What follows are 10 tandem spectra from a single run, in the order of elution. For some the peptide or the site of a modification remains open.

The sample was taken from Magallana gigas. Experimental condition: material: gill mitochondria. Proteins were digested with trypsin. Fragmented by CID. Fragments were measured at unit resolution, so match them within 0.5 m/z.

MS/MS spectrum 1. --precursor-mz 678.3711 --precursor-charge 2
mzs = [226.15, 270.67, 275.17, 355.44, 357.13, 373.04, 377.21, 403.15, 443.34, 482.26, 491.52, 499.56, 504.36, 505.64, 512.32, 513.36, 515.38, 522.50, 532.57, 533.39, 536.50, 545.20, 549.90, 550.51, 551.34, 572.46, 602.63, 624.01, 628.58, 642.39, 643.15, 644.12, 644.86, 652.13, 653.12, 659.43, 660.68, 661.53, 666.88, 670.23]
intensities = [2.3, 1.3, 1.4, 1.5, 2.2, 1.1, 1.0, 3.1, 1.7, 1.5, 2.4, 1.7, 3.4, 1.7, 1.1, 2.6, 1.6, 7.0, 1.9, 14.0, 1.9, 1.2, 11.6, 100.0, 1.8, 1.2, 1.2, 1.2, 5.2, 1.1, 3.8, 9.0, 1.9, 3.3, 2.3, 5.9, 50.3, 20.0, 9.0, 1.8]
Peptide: not identified

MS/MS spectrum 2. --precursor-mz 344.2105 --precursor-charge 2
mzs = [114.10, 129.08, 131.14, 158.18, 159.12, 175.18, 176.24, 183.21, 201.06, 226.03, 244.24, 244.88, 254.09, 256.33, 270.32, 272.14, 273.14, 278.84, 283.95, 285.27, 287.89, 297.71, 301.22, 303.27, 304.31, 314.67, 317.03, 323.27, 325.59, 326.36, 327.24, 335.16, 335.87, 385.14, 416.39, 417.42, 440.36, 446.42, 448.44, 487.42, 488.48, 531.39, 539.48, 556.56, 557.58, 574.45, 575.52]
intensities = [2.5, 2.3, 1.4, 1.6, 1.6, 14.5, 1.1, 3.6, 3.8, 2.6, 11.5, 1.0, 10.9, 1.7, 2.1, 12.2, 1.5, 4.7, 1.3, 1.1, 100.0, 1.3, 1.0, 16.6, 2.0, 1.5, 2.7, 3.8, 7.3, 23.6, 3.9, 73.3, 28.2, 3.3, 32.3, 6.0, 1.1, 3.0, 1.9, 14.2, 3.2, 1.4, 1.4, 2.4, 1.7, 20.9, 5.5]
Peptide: none found

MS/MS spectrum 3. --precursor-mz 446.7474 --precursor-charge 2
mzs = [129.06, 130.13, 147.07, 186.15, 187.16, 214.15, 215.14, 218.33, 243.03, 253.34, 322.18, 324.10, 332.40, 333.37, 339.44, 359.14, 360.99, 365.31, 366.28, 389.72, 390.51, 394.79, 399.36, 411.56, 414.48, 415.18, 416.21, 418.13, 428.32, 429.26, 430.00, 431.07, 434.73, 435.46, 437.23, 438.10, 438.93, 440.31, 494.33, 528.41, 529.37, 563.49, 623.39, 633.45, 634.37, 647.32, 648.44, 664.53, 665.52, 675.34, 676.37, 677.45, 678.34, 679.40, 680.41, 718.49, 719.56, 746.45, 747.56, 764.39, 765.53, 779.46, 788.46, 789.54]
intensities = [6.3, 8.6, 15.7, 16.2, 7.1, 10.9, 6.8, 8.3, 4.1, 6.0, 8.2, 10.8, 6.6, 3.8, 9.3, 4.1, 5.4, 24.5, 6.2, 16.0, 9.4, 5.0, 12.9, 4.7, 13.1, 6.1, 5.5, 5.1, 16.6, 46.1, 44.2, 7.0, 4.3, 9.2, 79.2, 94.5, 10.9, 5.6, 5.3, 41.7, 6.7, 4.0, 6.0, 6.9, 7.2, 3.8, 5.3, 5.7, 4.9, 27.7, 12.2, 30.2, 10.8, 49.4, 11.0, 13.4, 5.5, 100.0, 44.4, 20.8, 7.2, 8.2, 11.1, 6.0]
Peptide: LREEFAK
Match probability: 90%
Theoretical neutral mass: 891.4814 Da | Bond coverage: 6 of 6 | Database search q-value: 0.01
Ions assigned:
- y1-NH3, 130.13
- y1, 147.07
- y2, 218.33
- b2-NH3, 253.34
- y3, 365.31
- y3 13C, 366.28
- b3, 399.36
- precursor-H2O^2+, 438.10
- y4, 494.33
- b4, 528.41
- b4 13C, 529.37
- y5, 623.39
- b5, 675.34
- b5 13C, 676.37
- a6, 718.49
- b6, 746.45
- b6 13C, 747.56
- y6, 779.46

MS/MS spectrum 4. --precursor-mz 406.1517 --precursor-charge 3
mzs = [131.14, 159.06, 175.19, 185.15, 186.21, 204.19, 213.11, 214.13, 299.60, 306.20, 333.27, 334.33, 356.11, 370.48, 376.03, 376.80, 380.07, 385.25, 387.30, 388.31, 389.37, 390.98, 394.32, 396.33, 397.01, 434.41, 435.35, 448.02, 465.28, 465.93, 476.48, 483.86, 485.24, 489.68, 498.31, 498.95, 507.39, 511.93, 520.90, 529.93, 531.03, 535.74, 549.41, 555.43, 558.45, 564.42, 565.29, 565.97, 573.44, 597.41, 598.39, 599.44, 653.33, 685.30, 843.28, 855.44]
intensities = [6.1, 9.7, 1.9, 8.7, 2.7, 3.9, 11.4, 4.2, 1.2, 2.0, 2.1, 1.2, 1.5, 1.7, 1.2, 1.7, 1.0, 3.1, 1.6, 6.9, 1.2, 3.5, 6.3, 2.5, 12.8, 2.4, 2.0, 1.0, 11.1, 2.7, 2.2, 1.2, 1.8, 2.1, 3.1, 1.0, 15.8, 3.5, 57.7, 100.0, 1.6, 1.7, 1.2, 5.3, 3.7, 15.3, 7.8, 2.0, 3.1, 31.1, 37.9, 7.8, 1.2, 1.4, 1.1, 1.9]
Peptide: unassigned

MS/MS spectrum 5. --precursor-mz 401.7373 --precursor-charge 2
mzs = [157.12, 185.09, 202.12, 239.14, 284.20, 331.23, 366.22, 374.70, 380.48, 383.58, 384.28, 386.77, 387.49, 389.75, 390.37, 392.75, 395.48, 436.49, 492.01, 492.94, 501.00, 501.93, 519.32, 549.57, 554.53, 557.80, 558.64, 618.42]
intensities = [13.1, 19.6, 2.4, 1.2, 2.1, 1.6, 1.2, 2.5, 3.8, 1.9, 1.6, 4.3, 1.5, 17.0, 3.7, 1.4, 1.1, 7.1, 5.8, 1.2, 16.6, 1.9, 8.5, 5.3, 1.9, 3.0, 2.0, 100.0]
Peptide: AIVDTGVK
Match probability: 60%
Lower-ranked matches: something unlisted, probability 40%
Ions assigned:
- a2, 157.12
- b2, 185.09
- b3, 284.20
- y5, 519.32
- y6, 618.42

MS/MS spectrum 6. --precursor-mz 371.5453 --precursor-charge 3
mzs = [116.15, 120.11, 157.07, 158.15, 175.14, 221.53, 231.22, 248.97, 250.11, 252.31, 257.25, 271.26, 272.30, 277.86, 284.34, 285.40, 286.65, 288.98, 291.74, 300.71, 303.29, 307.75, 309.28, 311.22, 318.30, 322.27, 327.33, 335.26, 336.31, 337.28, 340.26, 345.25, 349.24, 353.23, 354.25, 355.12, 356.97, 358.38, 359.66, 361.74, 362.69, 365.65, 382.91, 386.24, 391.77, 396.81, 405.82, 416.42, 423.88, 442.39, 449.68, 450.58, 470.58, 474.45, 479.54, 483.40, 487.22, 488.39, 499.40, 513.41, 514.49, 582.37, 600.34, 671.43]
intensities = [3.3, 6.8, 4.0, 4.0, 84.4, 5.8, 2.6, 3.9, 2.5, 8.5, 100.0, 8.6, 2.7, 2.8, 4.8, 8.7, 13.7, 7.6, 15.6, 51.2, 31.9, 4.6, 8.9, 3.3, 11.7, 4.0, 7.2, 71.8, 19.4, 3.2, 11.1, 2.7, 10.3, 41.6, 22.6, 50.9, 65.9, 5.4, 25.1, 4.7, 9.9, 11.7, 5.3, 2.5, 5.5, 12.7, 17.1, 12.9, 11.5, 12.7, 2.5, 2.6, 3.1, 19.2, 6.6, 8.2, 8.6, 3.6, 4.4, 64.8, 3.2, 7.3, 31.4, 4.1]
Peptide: SSQTHGVRLK
Match probability: 75%
Lower-ranked matches: something unlisted, probability 25%
Ions assigned:
- b2, 175.14
- b5^2+ or y7^3+, 271.26
- b8^3+ or b3-H2O, 285.40
- y5^2+, 286.65
- b3, 303.29
- b7-H2O^2+, 340.26
- b7^2+, 349.24
- y6^2+, 355.12
- precursor-H2O^3+, 365.65
- b4-H2O, 386.24
- y7^2+, 405.82
- y3, 416.42
- y9^2+, 513.41

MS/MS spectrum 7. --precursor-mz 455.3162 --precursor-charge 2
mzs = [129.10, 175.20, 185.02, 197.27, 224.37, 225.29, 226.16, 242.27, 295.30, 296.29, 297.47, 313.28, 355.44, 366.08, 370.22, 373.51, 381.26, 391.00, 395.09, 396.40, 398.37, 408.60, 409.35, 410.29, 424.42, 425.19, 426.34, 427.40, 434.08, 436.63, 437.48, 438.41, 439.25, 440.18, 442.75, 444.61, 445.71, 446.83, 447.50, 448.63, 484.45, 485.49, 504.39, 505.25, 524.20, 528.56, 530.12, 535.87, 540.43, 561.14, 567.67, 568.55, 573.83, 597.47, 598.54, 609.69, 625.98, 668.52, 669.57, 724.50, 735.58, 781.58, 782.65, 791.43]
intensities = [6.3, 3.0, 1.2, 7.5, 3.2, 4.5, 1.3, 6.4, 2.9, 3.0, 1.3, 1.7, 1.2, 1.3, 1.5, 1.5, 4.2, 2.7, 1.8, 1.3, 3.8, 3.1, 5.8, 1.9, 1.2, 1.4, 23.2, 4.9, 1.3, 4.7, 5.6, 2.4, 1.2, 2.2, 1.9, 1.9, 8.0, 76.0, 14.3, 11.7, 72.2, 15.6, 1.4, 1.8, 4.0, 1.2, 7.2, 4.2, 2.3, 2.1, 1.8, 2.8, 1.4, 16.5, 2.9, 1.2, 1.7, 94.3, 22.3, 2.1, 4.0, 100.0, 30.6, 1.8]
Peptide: KLAIPVIR
Match probability: 85%
Lower-ranked matches: something unlisted, probability 15%
Theoretical neutral mass: 908.6171 Da | Bond coverage: 5 of 7 | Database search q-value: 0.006
Ions assigned:
- y1, 175.20
- b2-H2O, 224.37
- b2-NH3, 225.29
- b2, 242.27
- b3-H2O, 295.30
- b3-NH3, 296.29
- a4, 398.37
- b4-NH3, 409.35
- b4-NH3 13C, 410.29
- b4, 426.34
- b4 13C, 427.40
- y4, 484.45
- y4 13C, 485.49
- y5, 597.47
- y5 13C, 598.54
- y6, 668.52
- y6 13C, 669.57
- b7, 735.58
- y7, 781.58
- y7 13C, 782.65

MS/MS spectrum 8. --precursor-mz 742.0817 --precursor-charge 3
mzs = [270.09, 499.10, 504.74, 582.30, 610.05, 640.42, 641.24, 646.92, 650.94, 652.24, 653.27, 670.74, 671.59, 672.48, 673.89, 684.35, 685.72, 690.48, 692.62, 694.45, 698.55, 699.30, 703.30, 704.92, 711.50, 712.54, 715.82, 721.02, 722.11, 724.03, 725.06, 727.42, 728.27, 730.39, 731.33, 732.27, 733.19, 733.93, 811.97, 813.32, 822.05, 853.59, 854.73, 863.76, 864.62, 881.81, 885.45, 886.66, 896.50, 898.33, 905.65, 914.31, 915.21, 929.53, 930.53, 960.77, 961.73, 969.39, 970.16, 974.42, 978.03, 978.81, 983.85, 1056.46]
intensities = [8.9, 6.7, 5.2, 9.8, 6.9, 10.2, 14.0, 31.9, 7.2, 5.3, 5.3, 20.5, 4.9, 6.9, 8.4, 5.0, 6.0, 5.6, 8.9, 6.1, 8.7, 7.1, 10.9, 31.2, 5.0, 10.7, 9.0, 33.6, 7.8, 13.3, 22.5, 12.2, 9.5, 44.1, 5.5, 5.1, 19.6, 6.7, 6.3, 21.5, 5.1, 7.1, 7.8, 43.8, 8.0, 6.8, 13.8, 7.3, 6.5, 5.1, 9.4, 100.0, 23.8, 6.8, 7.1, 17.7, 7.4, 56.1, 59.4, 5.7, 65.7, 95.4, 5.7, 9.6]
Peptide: [Acetyl]-AGVQTTERPPTDKELLLVSK
Match probability: 65%
Lower-ranked matches: something unlisted, probability 35%
Ions assigned:
- b3, 270.09
- y12^2+, 670.74
- y6, 672.48
- b13-H2O^2+, 703.30
- b13^2+, 712.54
- y14^2+, 813.32
- y15^2+, 863.76
- b8, 885.45
- y16^2+, 914.31
- y8, 929.53
- y17^2+, 978.03
- y19^2+, 1056.46

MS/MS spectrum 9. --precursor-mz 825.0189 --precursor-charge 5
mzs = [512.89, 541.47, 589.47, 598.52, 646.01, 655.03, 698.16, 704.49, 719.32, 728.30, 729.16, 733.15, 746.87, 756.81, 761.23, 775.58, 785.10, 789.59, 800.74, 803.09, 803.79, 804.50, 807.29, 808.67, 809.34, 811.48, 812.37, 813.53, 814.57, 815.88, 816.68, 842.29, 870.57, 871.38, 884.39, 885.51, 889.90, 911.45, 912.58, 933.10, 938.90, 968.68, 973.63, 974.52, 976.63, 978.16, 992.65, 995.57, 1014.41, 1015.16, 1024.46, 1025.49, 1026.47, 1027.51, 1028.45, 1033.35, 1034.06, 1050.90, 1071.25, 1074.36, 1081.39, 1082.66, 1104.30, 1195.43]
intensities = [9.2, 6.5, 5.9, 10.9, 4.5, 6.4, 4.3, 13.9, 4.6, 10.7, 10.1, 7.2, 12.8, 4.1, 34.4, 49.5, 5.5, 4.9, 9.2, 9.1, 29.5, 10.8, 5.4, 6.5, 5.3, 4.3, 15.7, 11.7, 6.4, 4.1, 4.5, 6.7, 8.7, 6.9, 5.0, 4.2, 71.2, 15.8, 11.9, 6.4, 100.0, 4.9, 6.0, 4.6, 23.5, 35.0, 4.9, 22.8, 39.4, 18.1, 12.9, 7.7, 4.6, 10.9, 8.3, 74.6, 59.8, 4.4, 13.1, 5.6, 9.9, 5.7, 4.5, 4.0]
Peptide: not identified

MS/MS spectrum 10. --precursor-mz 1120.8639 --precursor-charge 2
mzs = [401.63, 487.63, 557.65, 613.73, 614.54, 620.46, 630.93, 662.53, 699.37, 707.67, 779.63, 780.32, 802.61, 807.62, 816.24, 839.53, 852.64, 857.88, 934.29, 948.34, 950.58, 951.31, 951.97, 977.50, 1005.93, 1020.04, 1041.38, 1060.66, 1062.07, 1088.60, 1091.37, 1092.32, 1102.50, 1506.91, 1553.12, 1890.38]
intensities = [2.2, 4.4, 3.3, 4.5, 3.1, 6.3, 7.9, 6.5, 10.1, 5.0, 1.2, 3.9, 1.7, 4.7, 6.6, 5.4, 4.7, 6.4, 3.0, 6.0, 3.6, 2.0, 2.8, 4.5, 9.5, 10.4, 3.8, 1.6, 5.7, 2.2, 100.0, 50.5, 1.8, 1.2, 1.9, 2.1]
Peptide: no reliable match